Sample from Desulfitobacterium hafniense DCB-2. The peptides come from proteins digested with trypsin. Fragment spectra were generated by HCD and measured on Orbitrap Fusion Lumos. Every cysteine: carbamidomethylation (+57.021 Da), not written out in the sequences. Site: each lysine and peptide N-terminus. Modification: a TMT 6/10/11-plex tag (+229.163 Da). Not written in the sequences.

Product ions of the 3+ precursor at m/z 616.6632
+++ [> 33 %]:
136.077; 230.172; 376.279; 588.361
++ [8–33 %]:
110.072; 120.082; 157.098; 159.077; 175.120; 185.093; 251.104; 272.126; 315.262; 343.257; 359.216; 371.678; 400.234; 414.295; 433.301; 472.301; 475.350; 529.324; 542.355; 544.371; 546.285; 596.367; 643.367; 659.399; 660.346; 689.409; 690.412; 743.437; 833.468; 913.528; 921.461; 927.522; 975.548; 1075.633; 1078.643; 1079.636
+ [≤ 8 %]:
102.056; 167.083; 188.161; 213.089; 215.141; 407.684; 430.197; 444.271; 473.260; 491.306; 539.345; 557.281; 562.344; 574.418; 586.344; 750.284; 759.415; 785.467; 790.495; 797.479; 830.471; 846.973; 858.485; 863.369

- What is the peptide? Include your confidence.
  IADNYDPSFGYK (99%)

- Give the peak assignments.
    120.082 F immonium
  136.077 Y immonium
  230.172 intact tag
  315.262 a(1)+
  343.257 b(1)+
  376.279 y(1)+
  414.295 b(2)+
  529.324 b(3)+
  539.345 y(2)+
  596.367 y(3)+
  643.367 b(4)+
  743.437 y(4)+
  830.471 y(5)+
  921.461 b(6)+
  927.522 y(6)+